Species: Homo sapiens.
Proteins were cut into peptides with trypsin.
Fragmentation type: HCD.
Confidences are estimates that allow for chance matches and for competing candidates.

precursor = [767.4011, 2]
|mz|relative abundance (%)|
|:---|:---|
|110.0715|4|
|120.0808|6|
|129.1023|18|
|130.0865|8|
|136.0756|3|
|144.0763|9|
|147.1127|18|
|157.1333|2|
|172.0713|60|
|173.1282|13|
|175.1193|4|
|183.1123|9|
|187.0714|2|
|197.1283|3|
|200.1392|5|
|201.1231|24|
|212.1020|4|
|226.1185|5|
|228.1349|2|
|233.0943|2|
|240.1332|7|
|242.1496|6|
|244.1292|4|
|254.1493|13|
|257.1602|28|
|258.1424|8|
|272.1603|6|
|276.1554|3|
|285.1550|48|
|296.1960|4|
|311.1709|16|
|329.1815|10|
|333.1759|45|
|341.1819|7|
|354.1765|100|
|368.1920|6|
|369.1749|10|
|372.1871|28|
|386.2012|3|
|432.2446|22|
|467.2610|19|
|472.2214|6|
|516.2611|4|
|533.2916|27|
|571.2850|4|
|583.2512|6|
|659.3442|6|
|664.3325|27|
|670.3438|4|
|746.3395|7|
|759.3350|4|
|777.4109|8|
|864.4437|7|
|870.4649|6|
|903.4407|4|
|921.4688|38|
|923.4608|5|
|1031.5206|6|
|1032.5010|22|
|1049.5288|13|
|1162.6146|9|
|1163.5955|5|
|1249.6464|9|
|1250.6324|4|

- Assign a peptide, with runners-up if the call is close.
  [Carbamyl]-GALSLQGSIMTVGEK
Estimated confidence: secure, 99%

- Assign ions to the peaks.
  y1	147.1127
y2	276.1554
y3	333.1759
y4	432.2446
y5	533.2916
y6	664.3325
y7	777.4109
y8	864.4437
y9	921.4688
y10	1049.5288
y11	1162.6146
y12	1249.6464
b2	172.0713
b3	285.1550
b4	372.1871
b7	670.3438
b9	870.4649
y1-H2O	129.1023
y1-NH3	130.0865
y2-H2O	258.1424
y5-NH3	516.2611
y10-H2O	1031.5206
y10-NH3	1032.5010
b4-H2O	354.1765
b5-H2O	467.2610
a2	144.0763
a3	257.1602
int. LS-CO	173.1282
int. LS-H2O	183.1123
int. GE	187.0714
int. LS	201.1231
int. MT	233.0943
int. LQ	242.1496
int. ALS-H2O	254.1493
int. ALS	272.1603
int. SLQ-H2O	311.1709
int. SLQ	329.1815
int. SLQG	386.2012

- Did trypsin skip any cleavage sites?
  Count: 0.

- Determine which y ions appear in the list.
  y1, y2, y3, y4, y5, y6, y7, y8, y9, y10, y11 and y12.

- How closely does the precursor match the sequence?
  The calculated value is m/z 767.4007, and the resulting error is +0.5 ppm.